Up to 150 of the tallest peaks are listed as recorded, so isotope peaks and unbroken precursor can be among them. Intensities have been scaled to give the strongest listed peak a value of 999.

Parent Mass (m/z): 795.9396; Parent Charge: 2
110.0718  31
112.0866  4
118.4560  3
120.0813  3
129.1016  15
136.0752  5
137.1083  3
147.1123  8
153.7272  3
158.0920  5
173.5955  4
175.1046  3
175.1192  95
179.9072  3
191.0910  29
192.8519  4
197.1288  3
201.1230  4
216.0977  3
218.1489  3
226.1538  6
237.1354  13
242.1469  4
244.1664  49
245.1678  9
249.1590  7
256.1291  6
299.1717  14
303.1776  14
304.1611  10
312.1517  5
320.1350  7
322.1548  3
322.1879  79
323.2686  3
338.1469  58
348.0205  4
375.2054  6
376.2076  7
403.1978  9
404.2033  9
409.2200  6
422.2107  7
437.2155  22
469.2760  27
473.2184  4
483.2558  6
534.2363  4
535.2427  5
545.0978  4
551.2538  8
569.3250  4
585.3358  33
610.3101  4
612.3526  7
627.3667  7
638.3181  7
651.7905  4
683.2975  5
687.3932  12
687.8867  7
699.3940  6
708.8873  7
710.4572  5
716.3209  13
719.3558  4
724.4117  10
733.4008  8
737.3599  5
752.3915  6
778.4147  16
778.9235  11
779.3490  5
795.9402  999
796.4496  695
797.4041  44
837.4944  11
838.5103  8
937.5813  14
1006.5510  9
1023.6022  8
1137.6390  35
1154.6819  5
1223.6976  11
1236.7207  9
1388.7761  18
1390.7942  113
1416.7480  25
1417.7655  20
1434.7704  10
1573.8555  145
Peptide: AEHVNSVIRPALER
Confidence: 99%
Not ruled out: none in contention
Modifications: none
Precursor mass error: +0.5 ppm
Intensity explained: 52%
Bonds covered: 8 of 13
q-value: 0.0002
Protein: Thymidylate kinase (tmk1, A0ABY3Z2K3)
Location: 584-597
Observed mass: 1589.865 Da
Order not shown by the fragments: A1-E2, S6-V7, I8-R9, P10-L12
Matched peaks: y1 +R 175.1192, y2 +E 304.1611, y5 +PAL 585.3358, y10 1154.6819, y11 2+ +V 627.3667, y12 +H 1390.7942, b3 +AEH 338.1469, b4 +V 437.2155, b5 +N 551.2538, b7 +SV 737.3599, b9 +IR 1006.5510, b13 1416.7480, b13 2+ 708.8873, y1-NH3 158.0920, y6-NH3 724.4117, y7-NH3 837.4944, y9-NH3 1023.6022, y10-NH3 1137.6390, y10-NH3 2+ 569.3250, y11-NH3 1236.7207, y12-NH3 2+ 687.3932, b3-H2O 320.1350, b5-NH3 534.2363, b7-H2O 719.3558, a4 409.2200, a13 1388.7761, precursor 2+ 795.9402, int(HV) 237.1354, imm(H) 110.0718, imm(R-NH3) 112.0866

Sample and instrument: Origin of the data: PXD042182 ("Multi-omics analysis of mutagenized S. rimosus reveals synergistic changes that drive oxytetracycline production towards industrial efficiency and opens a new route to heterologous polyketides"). The sample was taken from Streptomyces rimosus subsp. rimosus. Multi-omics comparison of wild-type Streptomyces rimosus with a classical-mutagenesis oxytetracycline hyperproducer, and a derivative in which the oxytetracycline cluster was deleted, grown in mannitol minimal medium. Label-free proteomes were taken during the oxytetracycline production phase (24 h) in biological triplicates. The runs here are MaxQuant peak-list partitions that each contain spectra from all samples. Sample details: material: cells. Digestion protease: trypsin. The data come from Q Exactive HF. The software merged each recognised isotope cluster into one peak at charge 1.